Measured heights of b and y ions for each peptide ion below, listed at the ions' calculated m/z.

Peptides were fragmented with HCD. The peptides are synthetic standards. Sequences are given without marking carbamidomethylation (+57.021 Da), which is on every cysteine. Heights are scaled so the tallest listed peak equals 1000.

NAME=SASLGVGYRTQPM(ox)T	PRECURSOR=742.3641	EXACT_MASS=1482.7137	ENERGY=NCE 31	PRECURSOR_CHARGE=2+
|mass|Abund|Annotation|
|:-:|:-:|:-:|
|120.066|120|y1|
|159.076|240|b2|
|246.108|400|b3|
|267.101|80|y2|
|364.154|1000|y3|
|416.214|110|b5|
|515.282|50|b6|
|609.317|50|b12++|
|735.367|90|b8|
|749.361|80|y6|
|912.424|150|y7|
|969.446|900|y8|
|992.516|50|b10|
|1068.514|250|y9|
|1120.575|700|b11|
|1125.536|640|y10|
|1238.620|50|y11|

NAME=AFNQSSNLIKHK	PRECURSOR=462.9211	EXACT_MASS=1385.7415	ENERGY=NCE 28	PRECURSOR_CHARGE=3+
|mass|Abund|Annotation|
|:-:|:-:|:-:|
|147.113|50|y1|
|219.113|220|b2|
|284.172|100|y2|
|333.156|20|b3|
|412.267|70|y3|
|420.259|40|y7++|
|463.775|180|y8++|
|525.351|60|y4|
|527.804|150|y9++|
|584.825|1000|y10++|
|638.435|20|y5|
|658.359|120|y11++|
|752.478|20|y6|
|839.510|30|y7|
|926.542|100|y8|

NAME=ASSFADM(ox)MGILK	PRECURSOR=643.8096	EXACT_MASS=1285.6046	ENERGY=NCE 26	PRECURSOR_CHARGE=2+
|mass|Abund|Annotation|
|:-:|:-:|:-:|
|147.113|190|y1|
|159.076|160|b2|
|246.108|50|b3|
|260.197|290|y2|
|373.281|50|y3|
|393.177|80|b4|
|430.302|130|y4|
|447.725|100|y8++|
|464.214|50|b5|
|521.259|310|y9++|
|561.343|110|y5|
|564.775|350|y10++|
|579.241|20|b6|
|608.291|90|y11++|
|708.378|150|y6|
|726.276|10|b7|
|823.405|640|y7|
|857.317|10|b8|
|894.442|1000|y8|
|914.338|20|b9|
|1027.422|40|b10|
|1041.511|310|y9|
|1128.543|240|y10|
|1140.506|30|b11|
|1215.575|20|y11|